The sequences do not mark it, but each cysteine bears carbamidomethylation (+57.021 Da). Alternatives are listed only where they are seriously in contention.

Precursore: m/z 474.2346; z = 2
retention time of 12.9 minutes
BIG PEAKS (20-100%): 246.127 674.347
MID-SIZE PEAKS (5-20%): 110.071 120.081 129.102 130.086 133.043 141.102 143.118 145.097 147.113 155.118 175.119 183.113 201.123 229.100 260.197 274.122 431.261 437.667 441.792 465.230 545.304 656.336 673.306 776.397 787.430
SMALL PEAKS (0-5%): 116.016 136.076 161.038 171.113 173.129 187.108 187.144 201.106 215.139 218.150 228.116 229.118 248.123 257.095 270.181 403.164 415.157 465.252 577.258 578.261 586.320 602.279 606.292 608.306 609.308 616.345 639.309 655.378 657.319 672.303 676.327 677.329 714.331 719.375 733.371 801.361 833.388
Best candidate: CLENGNLK [99%]
Mods: only the fixed ones; Elemental formula: C38H66N12O14S; Monoisotopic mass: 946.4542 Da; Precursor mass error: +0.5 ppm; Matched intensity: 63%; Bonds covered: 6 of 7; Protein: Dehydrogenase/reductase SDR family member 7 (DHRS7, Q9Y394); Residues whose order the peaks leave open: G5-N6
Peak assignments:
* 129.102 = y1-18
* 130.086 = y1-17
* 133.043 = a1
* 147.113 = y1
* 246.127 = a2
* 260.197 = y2
* 274.122 = b2
* 403.164 = b3
* 415.157 = int(ENGN)
* 431.261 = y4
* 465.230 = prec-18(2+)
* 545.304 = y5
* 656.336 = y6-18
* 657.319 = y6-17
* 674.347 = y6
* 787.430 = y7
* 801.361 = b7

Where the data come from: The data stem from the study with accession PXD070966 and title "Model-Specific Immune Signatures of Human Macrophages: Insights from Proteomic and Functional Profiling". The material is from Homo sapiens. The sample: material: PBMC-derived macrophages; treatment: IFN-gamma; dose: 10 ng/mL; time: 48 h; medium: RPMI-1640 with 5% human serum and M-CSF. Enzyme: trypsin. Mass spectrometer Orbitrap Exploris 480, fragmentation HCD.